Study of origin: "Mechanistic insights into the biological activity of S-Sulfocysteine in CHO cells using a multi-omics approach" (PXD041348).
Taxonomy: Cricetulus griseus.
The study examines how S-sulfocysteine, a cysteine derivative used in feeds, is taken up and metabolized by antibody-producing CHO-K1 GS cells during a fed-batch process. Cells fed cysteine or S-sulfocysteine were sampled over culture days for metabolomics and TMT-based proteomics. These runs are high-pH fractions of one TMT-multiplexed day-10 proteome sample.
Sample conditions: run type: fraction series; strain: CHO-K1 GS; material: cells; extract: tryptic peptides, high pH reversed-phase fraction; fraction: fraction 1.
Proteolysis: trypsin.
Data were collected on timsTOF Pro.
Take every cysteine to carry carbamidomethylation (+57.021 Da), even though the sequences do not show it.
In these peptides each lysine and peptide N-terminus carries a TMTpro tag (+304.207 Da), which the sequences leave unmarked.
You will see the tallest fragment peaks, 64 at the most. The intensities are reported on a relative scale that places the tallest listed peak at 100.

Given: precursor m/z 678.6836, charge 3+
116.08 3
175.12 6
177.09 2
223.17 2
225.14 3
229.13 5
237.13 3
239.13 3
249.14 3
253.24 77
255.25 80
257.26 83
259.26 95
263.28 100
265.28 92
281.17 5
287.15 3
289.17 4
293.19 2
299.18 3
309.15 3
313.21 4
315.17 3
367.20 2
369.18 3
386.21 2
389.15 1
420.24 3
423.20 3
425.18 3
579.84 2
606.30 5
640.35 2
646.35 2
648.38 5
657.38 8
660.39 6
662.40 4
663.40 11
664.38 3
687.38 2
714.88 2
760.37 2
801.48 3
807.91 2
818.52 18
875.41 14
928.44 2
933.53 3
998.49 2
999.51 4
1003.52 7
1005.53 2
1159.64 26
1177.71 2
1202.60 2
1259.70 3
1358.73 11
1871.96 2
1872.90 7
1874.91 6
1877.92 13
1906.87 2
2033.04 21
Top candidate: DGEGPDPEDPNRK 90%
Cleavages seen: 4 of 12
Order not shown by the fragments: G2-E3, G4-D6, P7-D9, P10-K13
Peaks accounted for: y7 = 1159.64; y4 = 818.52; b6 = 875.41; b3 = 606.30; y4-NH3 = 801.48; b1 = 420.24; y12²⁺ = 807.91; y10²⁺ = 714.88